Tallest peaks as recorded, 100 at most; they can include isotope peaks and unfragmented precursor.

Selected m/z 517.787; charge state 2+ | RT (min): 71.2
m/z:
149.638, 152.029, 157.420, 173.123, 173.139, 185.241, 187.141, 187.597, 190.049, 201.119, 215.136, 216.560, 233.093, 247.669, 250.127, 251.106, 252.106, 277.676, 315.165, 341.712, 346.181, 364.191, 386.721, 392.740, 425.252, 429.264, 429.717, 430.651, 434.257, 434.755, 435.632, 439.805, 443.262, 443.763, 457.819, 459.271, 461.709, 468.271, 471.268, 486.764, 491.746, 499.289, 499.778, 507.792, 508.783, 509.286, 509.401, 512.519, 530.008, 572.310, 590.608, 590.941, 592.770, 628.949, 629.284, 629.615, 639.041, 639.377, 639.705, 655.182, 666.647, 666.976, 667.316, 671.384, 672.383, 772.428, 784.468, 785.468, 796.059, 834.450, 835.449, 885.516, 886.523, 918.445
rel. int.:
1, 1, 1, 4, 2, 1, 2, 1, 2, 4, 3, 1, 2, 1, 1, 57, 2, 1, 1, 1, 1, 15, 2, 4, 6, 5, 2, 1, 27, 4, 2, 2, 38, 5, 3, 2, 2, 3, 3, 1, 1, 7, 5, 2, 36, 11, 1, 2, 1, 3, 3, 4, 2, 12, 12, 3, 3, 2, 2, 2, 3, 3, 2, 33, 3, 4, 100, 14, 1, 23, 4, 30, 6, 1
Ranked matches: {"TVNRTVITM": "99%"}
PTMs: none; Intensity explained: 76%; Protein match: Dedicator of cytokinesis protein 2 (DOCK2, Q92608); Taxon: Homo sapiens; Neutral mass: 1033.559 Da; Order taken from the database: T1-V2
Ion assignments:
ion	m/z
y2	251.106
y3	364.191
y7	834.450
b3	315.165
b4	471.268
b5	572.310
b6	671.384
b7	784.468
b7^2+	392.740
b8	885.516
b8^2+	443.262
y2-H2O	233.093
y3-H2O	346.181
b8-H2O^2+	434.257
precursor-H2O^2+	508.783
b8-H2O^2+ M+1	434.755
b8^2+ M+1	443.763
precursor-H2O^2+ M+1	509.286
b6 M+1	672.383
b7 M+1	785.468
y7 M+1	835.449
b8 M+1	886.523

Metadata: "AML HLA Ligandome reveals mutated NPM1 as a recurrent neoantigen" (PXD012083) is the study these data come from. Taxonomy: Homo sapiens. Recorded for this sample: material: peripheral blood mononuclear cells; clinical group: acute myeloid leukemia; extract: HLA-bound peptides (immunoprecipitation). Undigested sample; no protease applied. The data were collected using CID fragmentation.